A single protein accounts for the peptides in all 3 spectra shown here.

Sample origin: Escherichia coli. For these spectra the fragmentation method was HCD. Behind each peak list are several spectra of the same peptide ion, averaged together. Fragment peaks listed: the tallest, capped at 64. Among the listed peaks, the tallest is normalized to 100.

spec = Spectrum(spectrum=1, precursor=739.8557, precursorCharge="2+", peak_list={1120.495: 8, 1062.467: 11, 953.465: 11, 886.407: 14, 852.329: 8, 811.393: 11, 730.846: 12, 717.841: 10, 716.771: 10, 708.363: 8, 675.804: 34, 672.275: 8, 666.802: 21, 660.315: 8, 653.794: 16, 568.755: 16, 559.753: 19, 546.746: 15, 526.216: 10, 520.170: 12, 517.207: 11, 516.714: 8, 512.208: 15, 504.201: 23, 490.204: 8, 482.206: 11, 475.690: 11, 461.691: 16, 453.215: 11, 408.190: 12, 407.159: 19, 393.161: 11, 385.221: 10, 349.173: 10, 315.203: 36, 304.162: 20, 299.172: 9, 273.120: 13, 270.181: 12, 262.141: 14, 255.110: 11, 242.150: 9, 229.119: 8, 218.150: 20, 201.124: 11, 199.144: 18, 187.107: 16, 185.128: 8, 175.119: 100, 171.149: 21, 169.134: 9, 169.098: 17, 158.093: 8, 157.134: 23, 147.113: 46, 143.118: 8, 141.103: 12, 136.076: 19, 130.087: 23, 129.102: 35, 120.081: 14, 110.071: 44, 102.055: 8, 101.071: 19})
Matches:
- GASGYLPEHTLPAK + a potassium ion in place of a proton (+37.956 Da) (site open)	firm
Annotated peaks:
147.113: y1+
218.150: y2+
315.203: y3+
273.120: b4+
475.690: b9++
526.216: b10++
666.802: b13++
129.102: y1-H2O+
130.087: y1-NH3+
201.124: y2-NH3+
408.190: y7-H2O++
255.110: b4-H2O+
517.207: b10-H2O++
101.071: a2+
730.846: parent-H2O++
110.071: imm H
136.076: imm Y

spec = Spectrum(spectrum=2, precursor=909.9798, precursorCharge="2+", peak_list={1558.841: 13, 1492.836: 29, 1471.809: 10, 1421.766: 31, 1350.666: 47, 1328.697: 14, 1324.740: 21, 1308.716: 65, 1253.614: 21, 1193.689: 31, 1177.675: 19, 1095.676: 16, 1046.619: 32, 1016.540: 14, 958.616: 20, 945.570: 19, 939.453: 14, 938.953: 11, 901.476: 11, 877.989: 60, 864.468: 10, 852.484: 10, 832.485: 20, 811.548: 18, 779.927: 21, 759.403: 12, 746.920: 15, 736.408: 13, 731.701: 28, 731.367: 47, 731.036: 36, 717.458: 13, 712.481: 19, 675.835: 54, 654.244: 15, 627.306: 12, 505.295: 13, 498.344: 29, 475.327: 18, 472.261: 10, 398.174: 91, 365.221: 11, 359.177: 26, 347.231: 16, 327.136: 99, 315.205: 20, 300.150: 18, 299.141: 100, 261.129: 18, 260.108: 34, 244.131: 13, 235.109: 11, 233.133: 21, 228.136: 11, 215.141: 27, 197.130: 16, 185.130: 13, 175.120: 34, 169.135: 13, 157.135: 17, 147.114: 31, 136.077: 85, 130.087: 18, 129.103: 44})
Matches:
- YYAIDFTLDEIKSLK	firm
Annotated peaks:
147.114: y1+
347.231: y3+
475.327: y4+
717.458: y6+
832.485: y7+
945.570: y8+
1046.619: y9+
1193.689: y10+
1308.716: y11+
1492.836: y13+
746.920: y13++
327.136: b2+
398.174: b3+
129.103: y1-H2O+
130.087: y1-NH3+
299.141: a2+
901.476: parent-NH3++
157.135: internal AI-CO
185.130: internal AI
197.130: internal TL-H2O
215.141: internal TL
235.109: internal YA
136.077: imm Y
300.150: a2+ isotope

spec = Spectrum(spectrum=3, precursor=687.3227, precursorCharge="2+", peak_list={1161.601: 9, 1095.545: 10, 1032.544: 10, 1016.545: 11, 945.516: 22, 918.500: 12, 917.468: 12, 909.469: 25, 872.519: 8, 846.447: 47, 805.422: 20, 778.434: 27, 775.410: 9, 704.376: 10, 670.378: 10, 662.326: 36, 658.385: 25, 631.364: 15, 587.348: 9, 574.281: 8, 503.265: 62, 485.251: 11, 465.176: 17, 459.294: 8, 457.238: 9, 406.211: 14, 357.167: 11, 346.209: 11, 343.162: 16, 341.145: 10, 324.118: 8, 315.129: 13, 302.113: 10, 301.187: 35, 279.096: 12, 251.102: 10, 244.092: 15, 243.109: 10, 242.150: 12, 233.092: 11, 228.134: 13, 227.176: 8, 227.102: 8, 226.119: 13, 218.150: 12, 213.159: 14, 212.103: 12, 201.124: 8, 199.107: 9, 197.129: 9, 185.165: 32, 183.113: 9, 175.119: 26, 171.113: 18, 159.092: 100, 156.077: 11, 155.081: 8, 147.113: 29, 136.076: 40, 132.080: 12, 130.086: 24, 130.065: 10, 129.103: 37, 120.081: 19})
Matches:
- YDWMFKPGAMK	firm
Annotated peaks:
147.113: y1+
406.211: y4+
503.265: y5+
631.364: y6+
778.434: y7+
909.469: y8+
1095.545: y9+
279.096: b2+
465.176: b3+
129.103: y1-H2O+
130.086: y1-NH3+
251.102: a2+
226.119: internal PGA
120.081: imm F
136.076: imm Y
159.092: imm W

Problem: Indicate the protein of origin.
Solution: Glycerophosphodiester phosphodiesterase, periplasmic (glpQ, P09394).

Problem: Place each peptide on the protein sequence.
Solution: GASGYLPEHTLPAK (38-51), YYAIDFTLDEIKSLK (102-116), YDWMFKPGAMK (258-268).

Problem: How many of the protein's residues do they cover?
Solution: Of the 358 residues in the protein, the peptides cover 40, or 11%.